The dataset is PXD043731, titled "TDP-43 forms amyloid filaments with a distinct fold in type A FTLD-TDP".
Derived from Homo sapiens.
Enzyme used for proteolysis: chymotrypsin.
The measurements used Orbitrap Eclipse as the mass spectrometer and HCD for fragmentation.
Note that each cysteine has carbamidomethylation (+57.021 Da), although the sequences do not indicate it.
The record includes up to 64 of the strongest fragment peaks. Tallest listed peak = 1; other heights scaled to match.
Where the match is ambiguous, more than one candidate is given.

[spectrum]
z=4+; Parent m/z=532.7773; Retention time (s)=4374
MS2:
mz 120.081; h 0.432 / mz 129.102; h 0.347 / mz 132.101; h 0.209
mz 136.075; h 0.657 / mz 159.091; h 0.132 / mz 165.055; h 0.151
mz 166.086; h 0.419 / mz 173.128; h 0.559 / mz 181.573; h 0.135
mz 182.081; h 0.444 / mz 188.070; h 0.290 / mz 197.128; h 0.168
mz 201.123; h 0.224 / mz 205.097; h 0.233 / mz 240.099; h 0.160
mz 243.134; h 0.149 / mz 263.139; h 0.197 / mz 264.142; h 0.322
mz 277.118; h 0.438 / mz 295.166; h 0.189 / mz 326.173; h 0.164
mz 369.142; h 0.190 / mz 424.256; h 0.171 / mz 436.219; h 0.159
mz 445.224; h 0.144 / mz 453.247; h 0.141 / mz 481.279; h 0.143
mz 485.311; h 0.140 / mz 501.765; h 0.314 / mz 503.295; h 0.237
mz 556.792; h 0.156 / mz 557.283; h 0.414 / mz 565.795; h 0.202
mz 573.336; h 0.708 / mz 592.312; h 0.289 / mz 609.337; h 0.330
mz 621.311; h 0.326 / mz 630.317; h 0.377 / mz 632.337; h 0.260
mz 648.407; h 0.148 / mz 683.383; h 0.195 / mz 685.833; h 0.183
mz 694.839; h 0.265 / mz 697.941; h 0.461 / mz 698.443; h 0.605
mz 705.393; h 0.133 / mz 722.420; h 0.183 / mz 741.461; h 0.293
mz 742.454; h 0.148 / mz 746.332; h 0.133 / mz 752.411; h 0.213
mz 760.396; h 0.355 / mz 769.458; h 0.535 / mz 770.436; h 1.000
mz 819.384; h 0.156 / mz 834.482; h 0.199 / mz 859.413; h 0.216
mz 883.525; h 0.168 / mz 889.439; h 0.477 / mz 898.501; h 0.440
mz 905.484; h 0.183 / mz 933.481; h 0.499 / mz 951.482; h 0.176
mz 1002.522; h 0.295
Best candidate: EAKIGQLEEQLEQEAKER 90%
Error: -0.3 ppm | Backbone bonds with an ion: 8 of 17 | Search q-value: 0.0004 | From protein: Myosin-10 (MYH10, P35580) | Taxon: Homo sapiens | Neutral mass: 2127.080 Da | Termini: one end was not made by the enzyme | Order taken from the database: E1-L7, A15-R18
Labelled peaks: y4 503.295, y5 632.337, y6 760.396, y7 889.439, y7²⁺ 445.224, y8 1002.522, y8²⁺ 501.765, y9²⁺ 565.795, y10²⁺ 630.317, y11²⁺ 694.839, y7-H2O²⁺ 436.219, y9-H2O²⁺ 556.792, y9-NH3²⁺ 557.283, y10-H2O²⁺ 621.311, y11-H2O²⁺ 685.833, b4-H2O 424.256, b5-H2O 481.279, b6-H2O 609.337, b7-H2O 722.420